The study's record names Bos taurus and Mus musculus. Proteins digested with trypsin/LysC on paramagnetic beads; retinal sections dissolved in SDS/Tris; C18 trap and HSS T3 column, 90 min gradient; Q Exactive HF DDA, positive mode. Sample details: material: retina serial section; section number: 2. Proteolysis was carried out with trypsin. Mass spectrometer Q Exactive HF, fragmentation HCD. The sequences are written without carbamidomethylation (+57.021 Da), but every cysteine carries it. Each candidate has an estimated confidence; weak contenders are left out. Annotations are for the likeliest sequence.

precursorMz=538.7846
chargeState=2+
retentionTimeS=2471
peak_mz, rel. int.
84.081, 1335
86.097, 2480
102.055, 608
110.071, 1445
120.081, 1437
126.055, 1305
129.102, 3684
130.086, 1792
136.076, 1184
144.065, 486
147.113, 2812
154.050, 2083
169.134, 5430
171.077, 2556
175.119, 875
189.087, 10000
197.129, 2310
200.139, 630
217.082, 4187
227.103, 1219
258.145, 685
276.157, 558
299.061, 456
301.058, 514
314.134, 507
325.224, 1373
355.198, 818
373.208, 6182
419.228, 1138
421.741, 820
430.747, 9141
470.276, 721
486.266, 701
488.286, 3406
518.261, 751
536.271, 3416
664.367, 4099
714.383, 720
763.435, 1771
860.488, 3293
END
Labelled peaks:
y1+: 147.11
y2+: 276.16
y3+: 373.21
y4+: 536.27
y5+: 664.37
y6+: 763.44
y7+: 860.49
y7++: 430.75
b2+: 217.08
b3+: 314.13
y1-H2O+: 129.10
y1-NH3+: 130.09
y2-H2O+: 258.15
y3-H2O+: 355.20
y4-H2O+: 518.26
y7-H2O++: 421.74
y8-H2O++: 486.27
a2+: 189.09
internal PV-CO: 169.13
internal PV: 197.13
internal EP: 227.10
internal PVK: 325.22
internal PVKY: 488.29
internal PVKYPE: 714.38
imm(K-NH3): 84.08
imm(E): 102.06
imm(Y): 136.08
First choice: SEPVKYPEK
Estimated confidence: 99%
PTMs: none; Elemental formula: C49H77N11O16; Monoisotopic mass: 1075.5550 Da; Precursor mass error: -0.3 ppm; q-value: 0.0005; Protein's organism: Mus musculus; Peptide ends: one end was not made by the enzyme; Order not fixed by the main ion series: S1-E2